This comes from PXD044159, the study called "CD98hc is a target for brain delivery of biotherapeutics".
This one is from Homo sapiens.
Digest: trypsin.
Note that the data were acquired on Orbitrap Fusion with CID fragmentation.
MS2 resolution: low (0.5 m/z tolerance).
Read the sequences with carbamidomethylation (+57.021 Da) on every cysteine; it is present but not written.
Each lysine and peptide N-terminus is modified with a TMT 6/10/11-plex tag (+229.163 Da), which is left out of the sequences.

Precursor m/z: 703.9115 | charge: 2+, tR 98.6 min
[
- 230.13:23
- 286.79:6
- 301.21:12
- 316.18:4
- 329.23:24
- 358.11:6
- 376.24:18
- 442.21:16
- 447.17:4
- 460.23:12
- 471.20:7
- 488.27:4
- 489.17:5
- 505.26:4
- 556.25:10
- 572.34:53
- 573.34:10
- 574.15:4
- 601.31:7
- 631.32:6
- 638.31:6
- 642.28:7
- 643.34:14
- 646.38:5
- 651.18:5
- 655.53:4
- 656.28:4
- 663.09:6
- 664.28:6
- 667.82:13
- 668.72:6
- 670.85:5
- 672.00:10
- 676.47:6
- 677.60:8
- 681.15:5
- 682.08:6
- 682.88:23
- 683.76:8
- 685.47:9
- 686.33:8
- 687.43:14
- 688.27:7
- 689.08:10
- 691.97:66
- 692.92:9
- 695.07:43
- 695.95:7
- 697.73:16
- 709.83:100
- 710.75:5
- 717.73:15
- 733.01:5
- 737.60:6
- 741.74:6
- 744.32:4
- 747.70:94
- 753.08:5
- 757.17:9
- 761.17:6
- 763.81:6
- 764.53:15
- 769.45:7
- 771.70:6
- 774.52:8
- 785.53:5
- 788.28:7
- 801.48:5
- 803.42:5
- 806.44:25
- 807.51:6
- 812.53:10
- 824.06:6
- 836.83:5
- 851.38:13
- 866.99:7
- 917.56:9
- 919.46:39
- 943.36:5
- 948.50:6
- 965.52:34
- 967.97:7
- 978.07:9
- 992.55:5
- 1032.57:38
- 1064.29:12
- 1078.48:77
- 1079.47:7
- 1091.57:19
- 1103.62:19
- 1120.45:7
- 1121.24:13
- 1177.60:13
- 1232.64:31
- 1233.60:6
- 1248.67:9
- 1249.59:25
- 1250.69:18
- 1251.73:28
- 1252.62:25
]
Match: VINSYLLAER (prob. 99%)
Mods: only the fixed ones
Calculated monoisotopic mass: 1405.8132 Da
Error: -3.4 ppm
Intensity explained: 32%
Bonds covered: 9 of 9
Protein's organism: Homo sapiens
Neutral mass: 1405.808 Da
Annotation:
* 301.21 = a1
* 329.23 = b1
* 358.11 = y3-NH3
* 442.21 = b2
* 471.20 = y4-NH3
* 488.27 = y4
* 556.25 = b3
* 601.31 = y5
* 643.34 = b4
* 695.07 = parent-H2O^2
* 764.53 = y6
* 806.44 = b5
* 807.51 = b5 isotope
* 851.38 = y7
* 919.46 = b6
* 948.50 = y8-NH3
* 965.52 = y8
* 1032.57 = b7
* 1078.48 = y9
* 1079.47 = y9 isotope
* 1103.62 = b8
* 1232.64 = b9
* 1233.60 = b9 isotope